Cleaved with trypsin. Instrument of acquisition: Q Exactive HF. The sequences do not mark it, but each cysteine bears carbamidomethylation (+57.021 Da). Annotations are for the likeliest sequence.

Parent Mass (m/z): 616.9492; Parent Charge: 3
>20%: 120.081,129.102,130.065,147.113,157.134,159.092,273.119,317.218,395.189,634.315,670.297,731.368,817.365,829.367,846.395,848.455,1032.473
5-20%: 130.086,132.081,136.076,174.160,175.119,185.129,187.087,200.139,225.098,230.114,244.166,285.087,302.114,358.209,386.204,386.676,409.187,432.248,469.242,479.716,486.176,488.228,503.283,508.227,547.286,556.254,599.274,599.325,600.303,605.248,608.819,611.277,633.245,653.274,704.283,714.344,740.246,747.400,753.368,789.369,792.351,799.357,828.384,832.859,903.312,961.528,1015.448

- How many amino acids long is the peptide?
  Peptide length = 16 residues.

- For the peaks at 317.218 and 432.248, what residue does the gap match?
  Subtraction gives 115.030, which matches the residue mass of aspartate (D) (115.027).

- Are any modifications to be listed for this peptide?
  Yes. Mods: oxidation on M5.

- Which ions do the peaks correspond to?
  120.081  immonium F
129.102  y(1)-H2O
130.086  y(1)-NH3
147.113  y(1)
157.134  a(2)
159.092  immonium W
185.129  b(2)
225.098  internal SH
244.166  a(3)
302.114  internal WD
317.218  y(3)
409.187  b(7)²⁺
432.248  y(4)
486.176  internal SHM[Oxidation]N
503.283  y(5)
508.227  y(9)-NH3²⁺
556.254  b(5)
600.303  y(6)-NH3
611.277  precursor-NH3³⁺
653.274  b(6)-NH3
670.297  b(6)
714.344  y(7)-NH3
731.368  y(7)
753.368  b(7)-CH4SO
789.369  a(7)
799.357  b(7)-H2O
817.365  b(7)
828.384  y(8)-H2O
829.367  y(8)-NH3
832.859  y(14)²⁺
846.395  y(8)
1015.448  y(9)-NH3
1032.473  y(9)

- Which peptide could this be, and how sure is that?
  #1 ALSHM[Oxidation]NFWDNNADGIK | 98%

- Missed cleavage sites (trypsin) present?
  Zero missed sites.